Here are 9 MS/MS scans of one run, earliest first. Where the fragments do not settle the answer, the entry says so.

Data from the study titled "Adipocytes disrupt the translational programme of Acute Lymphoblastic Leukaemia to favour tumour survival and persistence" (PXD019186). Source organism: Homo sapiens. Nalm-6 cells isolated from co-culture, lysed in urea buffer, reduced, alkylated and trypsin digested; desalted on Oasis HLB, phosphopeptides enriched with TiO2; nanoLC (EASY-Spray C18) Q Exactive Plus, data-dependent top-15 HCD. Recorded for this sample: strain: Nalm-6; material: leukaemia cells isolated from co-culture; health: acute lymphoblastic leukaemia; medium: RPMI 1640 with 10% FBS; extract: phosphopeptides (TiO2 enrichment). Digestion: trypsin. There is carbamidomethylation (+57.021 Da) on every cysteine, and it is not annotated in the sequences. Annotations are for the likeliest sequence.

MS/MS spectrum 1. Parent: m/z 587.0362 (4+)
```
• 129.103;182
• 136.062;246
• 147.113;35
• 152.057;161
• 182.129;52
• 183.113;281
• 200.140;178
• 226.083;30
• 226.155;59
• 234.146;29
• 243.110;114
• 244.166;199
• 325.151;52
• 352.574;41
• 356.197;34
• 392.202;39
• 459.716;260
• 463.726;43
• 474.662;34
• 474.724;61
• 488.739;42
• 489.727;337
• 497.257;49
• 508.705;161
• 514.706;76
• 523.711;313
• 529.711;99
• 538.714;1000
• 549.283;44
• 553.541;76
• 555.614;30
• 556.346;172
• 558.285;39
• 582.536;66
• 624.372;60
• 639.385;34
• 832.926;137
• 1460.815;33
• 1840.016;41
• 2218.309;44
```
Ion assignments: 147.113: y1 +K, 244.166: y2 +P, 556.346: y5 +PSK, 497.257: y8++ +KQT[Phospho], 129.103: y1-H2O, 226.155: y2-H2O, 639.385: y6-H3PO4, 488.739: y8-NH3++, 832.926: y16-H3PO4++, 325.151: b3-NH3, 459.716: b9-NH3++, 200.140: a2, 582.536: prec-H2O++++
Interpretation: QVNQISGAHNTSDKQT[Phospho]PSKPK, leaning; alternatively QNVQISGAHNTSDKQT[Phospho]PSKPK, doubtful
The order of two neighbouring residues is in doubt.

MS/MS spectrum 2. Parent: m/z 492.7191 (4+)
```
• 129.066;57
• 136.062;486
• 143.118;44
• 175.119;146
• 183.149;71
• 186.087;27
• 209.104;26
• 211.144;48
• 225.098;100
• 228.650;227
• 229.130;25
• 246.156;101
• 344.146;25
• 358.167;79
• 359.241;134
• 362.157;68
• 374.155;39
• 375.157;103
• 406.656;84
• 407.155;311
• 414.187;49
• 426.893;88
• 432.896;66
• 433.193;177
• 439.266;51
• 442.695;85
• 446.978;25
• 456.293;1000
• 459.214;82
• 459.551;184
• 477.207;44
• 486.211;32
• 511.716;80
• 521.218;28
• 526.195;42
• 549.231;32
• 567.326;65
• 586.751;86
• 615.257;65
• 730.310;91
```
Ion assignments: 175.119: y1 +R, 246.156: y2 +A, 359.241: y3 +L, 456.293: y4 +P, 228.650: y4++, 225.098: b2 +SH, 362.157: b3 +H, 433.193: b4 +A, 229.130: y2-NH3, 439.266: y4-NH3, 567.326: y5-NH3, 344.146: b3-H2O, 730.310: b7-H3PO4, 414.187: b8-H3PO4++, 442.695: b9-H3PO4++, 486.211: b10-H3PO4++, 526.195: b10-H2O++, 586.751: b13-H3PO4++, 615.257: b14-H3PO4++, 183.149: int(PL-CO), 186.087: int(GQ), 209.104: int(HA), 211.144: int(PL)
Interpretation: SHHAPMS[Phospho]PGSSGGGGQPLAR, confident
Molecular formula: C77H123N28O29PS; Calculated monoisotopic mass: 1966.8469 Da; Error: +0.2 ppm; Matched intensity: 60%; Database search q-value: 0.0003

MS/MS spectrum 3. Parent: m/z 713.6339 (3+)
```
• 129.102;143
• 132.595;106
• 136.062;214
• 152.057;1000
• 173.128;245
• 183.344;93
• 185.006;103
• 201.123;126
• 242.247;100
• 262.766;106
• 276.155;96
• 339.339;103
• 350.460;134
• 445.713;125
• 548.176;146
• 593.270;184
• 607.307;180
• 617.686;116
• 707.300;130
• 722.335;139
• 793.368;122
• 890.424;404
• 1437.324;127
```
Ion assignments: 607.307: y7, 722.335: y8 +D, 793.368: y9 +A, 890.424: y10 +P, 445.713: y10++, 201.123: b2 +SL, 129.102: y1-H2O, 593.270: y13-H3PO4++, 173.128: a2, 548.176: int(PGT[Phospho]PD)
Interpretation: SLSDNGQPGT[Phospho]PDPADSGGTSAK, leaning; alternatively SLS[Phospho]DNGQPGTPDPADSGGTSAK, doubtful
Too few site-determining ions to place the modification firmly.

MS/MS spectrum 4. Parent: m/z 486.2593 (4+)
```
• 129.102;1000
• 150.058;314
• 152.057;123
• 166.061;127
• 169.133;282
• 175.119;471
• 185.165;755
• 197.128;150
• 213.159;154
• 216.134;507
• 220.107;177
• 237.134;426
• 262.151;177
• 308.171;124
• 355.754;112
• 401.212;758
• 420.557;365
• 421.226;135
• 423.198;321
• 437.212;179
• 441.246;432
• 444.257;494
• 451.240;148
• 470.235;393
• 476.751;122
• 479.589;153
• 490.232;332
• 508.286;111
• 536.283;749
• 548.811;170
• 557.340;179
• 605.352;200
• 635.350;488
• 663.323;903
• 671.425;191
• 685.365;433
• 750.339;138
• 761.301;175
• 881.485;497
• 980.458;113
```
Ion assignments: 175.119: y1 +R, 401.212: y3 +PE, 490.232: y8++, 237.134: b2 +VH, 308.171: b3 +A, 423.198: b4 +D, 536.283: b5 +L, 635.350: b6 +V, 470.235: y4-H3PO4, 685.365: y6-H3PO4, 881.485: y8-H3PO4, 441.246: y8-H3PO4++, 548.811: y10-H3PO4++, 605.352: y11-H3PO4++, 508.286: a5, 169.133: int(PV-CO), 185.165: int(LV-CO), 197.128: int(PV), 213.159: int(LV), 216.134: int(SK), 437.212: int(HADL)
Interpretation: VHADLVISKPVSKS[Phospho]PER, confident
Molecular formula: C82H141N24O28P; Calculated monoisotopic mass: 1941.0085 Da; Error: -0.2 ppm; Matched intensity: 61%

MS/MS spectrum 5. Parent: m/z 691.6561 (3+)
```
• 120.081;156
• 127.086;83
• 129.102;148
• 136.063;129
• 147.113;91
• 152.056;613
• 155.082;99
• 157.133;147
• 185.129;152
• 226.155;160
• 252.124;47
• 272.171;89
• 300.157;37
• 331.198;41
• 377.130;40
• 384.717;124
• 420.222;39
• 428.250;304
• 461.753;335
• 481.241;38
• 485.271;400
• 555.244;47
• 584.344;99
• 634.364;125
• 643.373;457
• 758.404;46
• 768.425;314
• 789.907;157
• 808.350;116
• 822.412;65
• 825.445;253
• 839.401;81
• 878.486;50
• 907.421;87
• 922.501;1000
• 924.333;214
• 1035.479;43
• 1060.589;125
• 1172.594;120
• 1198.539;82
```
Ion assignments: 147.113: y1 +K, 331.198: y3 +PS, 428.250: y4 +P, 485.271: y5 +G, 584.344: y6 +V, 768.425: y8 +PS, 384.717: y8++, 825.445: y9 +G, 922.501: y10 +P, 461.753: y10++, 185.129: b2 +AL, 924.333: b9, 129.102: y1-H2O, 157.133: a2, 127.086: int(PG-CO), 155.082: int(PG), 555.244: int(PDDVQ)
Interpretation: ALSGTS[Phospho]PDDVQPGPSVGPPSK, leaning; alternatively ALSGT[Phospho]SPDDVQPGPSVGPPSK, doubtful; alternatively ALS[Phospho]GTSPDDVQPGPSVGPPSK, doubtful
Too few site-determining ions to place the modification firmly.

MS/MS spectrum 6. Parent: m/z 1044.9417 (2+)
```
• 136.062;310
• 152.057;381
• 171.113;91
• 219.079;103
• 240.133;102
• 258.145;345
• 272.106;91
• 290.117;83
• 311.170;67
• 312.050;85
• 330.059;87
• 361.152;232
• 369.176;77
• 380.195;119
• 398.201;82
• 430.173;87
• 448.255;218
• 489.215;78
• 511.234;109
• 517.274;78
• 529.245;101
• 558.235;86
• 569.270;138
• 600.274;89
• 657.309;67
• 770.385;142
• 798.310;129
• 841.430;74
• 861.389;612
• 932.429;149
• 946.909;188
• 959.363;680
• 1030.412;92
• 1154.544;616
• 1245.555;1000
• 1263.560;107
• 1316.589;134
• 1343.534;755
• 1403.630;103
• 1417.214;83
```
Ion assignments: 448.255: y4, 959.363: y8, 1030.412: y9 +A, 1343.534: y12 +PSE, 171.113: b2 +VA, 258.145: b3 +S, 517.274: y5-H3PO4, 861.389: y8-H3PO4, 932.429: y9-H3PO4, 1245.555: y12-H3PO4, 1316.589: y13-H3PO4, 1403.630: y14-H3PO4, 240.133: b3-H2O, 219.079: int(SM), 272.106: int(ASM-H2O), 290.117: int(ASM), 361.152: int(ASMA)
Interpretation: VASMAQSAPSEAPSCS[Phospho]PFGK, fairly confident
Molecular formula: C84H134N23O33PS2; Calculated monoisotopic mass: 2087.8693 Da; Error: -0.2 ppm; Matched intensity: 60%

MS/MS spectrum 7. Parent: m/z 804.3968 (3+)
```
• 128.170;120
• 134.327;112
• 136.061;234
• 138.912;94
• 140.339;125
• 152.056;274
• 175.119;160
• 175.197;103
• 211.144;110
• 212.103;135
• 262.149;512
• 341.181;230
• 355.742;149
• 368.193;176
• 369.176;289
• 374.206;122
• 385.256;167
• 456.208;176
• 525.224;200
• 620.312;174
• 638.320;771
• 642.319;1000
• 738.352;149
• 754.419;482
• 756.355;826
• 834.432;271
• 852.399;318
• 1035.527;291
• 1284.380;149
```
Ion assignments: 175.119: y1 +R, 262.149: y2 +S, 642.319: y6, 638.320: b6, 368.193: b7++ +P, 834.432: b8 +V, 1035.527: y10-H3PO4, 620.312: b6-H2O, 211.144: int(PL), 212.103: int(NP), 374.206: int(PLY)
Interpretation: VLHSSNPVPLYAPNLS[Phospho]PPADSR, fairly confident
Molecular formula: C104H164N29O35P; Calculated monoisotopic mass: 2410.1682 Da; Error: +0.1 ppm; Matched intensity: 47%

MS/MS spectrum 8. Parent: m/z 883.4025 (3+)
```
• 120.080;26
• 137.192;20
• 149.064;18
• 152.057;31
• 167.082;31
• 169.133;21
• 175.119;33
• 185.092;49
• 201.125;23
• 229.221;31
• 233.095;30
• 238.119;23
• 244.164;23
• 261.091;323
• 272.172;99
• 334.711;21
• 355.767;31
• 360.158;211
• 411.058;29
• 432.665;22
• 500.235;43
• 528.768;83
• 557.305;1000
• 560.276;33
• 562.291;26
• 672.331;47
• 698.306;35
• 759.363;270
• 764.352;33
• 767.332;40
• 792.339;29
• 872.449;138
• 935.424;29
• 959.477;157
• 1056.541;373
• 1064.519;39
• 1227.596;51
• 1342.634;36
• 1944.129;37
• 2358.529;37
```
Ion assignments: 175.119: y1 +R, 272.172: y2 +P, 557.305: y5 +PST, 672.331: y6 +D, 759.363: y7 +S, 872.449: y8 +L, 959.477: y9 +S, 1056.541: y10 +P, 528.768: y10++, 1227.596: y12 +GN, 1342.634: y13 +D, 261.091: b2 +ME, 360.158: b3 +V, 560.276: b5 +LS, 233.095: a2, 167.082: int(SP-H2O), 185.092: int(SP), 201.125: int(LS), 500.235: int(PSLSD)
Interpretation: MEVLSPAS[Phospho]PGGLSDGNPSLSDPSTPR, leaning; alternatively MEVLSPASPGGLS[Phospho]DGNPSLSDPSTPR, doubtful
Too few site-determining ions to place the modification firmly.

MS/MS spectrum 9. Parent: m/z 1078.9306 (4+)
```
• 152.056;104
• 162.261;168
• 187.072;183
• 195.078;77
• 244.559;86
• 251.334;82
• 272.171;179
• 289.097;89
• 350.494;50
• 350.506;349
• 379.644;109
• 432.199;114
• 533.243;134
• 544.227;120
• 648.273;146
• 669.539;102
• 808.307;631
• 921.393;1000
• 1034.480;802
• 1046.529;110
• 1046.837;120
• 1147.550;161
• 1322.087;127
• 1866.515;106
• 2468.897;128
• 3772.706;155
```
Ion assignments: 272.171: y2 +PR, 432.199: y3 +C, 533.243: y4 +T, 648.273: y5 +D, 808.307: y6 +C, 921.393: y7 +L, 1034.480: y8 +I, 1147.550: y9 +I, 187.072: b2 +GE, 544.227: b5 +EEV, 289.097: int(CQ)
Interpretation: GEEEVTAVDGYET[Phospho]DHQDYCEVCQQGGEIILCDTCPR, tentative; alternatively GEEEVT[Phospho]AVDGYETDHQDYCEVCQQGGEIILCDTCPR, doubtful; alternatively GEEEVTAVDGY[Phospho]ETDHQDYCEVCQQGGEIILCDTCPR, doubtful; alternatively GEEEVTAVDGYETDHQDY[Phospho]CEVCQQGGEIILCDTCPR, doubtful
Too few site-determining ions to place the modification firmly.